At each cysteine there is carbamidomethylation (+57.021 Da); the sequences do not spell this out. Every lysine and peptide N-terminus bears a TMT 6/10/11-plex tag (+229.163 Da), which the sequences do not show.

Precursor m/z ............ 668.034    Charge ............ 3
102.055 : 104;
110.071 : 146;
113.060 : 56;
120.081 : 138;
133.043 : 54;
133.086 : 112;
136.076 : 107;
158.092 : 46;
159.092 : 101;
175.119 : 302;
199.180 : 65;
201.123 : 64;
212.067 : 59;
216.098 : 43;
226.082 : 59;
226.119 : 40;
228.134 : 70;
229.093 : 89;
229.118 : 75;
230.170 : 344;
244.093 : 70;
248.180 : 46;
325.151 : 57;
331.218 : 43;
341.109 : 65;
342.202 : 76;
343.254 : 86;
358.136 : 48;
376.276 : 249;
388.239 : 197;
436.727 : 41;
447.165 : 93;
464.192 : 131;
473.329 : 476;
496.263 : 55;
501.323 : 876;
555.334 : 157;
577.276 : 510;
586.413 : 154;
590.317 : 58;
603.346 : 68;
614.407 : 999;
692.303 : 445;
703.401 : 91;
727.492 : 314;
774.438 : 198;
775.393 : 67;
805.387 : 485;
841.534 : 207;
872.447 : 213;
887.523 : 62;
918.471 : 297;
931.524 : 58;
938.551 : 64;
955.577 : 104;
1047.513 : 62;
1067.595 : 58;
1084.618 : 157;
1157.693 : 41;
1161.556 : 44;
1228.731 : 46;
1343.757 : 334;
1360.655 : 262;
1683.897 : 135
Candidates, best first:
1) TGIILNNELLDLCER (99%)
Backbone bonds with an ion: 13 of 14 | Protein match: Glutathione hydrolase 5 proenzyme (GGT5, P36269) | Location: 420-434
Labelled peaks: 614.407 is b4, 501.323 is b3, 577.276 is y4, 805.387 is y6, 473.329 is a3, 692.303 is y5, 230.170 is cleaved tag, 727.492 is b5, 175.119 is y1, 918.471 is y7, 841.534 is b6, 388.239 is b2, 1084.618 is b8, 586.413 is a4, 464.192 is y3, 955.577 is b7, 102.055 is imm(E), 447.165 is y3-NH3, 229.093 is int NN, 342.202 is int LLD, 229.118 is int LD, 244.093 is int NE, 228.134 is int LN, 201.123 is int LD-CO, 938.551 is b7-NH3, 1047.513 is y8, 226.082 is int NE-H2O, 1067.595 is b8-NH3, 133.043 is imm(C(cam)), 358.136 is int NNE, 158.092 is y1-NH3, 1161.556 is y9, 331.218 is b1, 216.098 is int NE-CO

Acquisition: The sample was sourced from Homo sapiens. Sample details: material: esophageal biopsy; multiplexed: Barrett's esophagus, paired adjacent normal and non-Barrett's control biopsies. Protease: trypsin. Spectra were acquired on Q Exactive HF-X. These are deconvoluted peaks, so an ion of higher charge, the precursor included, can appear at its 1+ m/z.